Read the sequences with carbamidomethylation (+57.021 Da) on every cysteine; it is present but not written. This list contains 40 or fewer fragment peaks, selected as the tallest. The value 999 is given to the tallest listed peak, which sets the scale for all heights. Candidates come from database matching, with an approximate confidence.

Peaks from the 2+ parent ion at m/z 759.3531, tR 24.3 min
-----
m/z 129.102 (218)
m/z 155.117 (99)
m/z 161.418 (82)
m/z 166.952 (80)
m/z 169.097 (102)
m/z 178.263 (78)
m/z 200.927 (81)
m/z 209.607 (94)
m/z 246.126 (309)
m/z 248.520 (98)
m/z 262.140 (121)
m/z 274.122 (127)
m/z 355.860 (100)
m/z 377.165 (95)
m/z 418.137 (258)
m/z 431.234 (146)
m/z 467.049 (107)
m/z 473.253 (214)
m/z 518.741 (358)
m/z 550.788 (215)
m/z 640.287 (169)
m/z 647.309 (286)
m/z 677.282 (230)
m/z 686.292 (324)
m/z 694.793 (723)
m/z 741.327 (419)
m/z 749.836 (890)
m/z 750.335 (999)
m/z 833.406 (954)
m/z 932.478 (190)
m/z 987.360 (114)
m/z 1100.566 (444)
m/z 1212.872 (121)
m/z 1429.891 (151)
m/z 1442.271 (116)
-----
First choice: MGNDPAVSVTDAQGR
Chance of being right: 0.90
Monoisotopic mass: 1516.6940 Da
Matched intensity: 27%
Backbone bonds with an ion: 5 of 14
Measured neutral mass: 1516.692 Da
Fragment assignments: y8+ (833.406), y11+ (1100.566), y6+ (647.309), b4+ (418.137), y11++ (550.788), y9+ (932.478), y4+ (431.234)

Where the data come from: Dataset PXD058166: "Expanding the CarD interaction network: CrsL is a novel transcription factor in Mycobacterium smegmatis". Organism(s): Mycolicibacterium smegmatis. Peptides were generated by digestion with trypsin. Tandem mass spectra were obtained on Orbitrap Fusion Lumos by means of HCD fragmentation.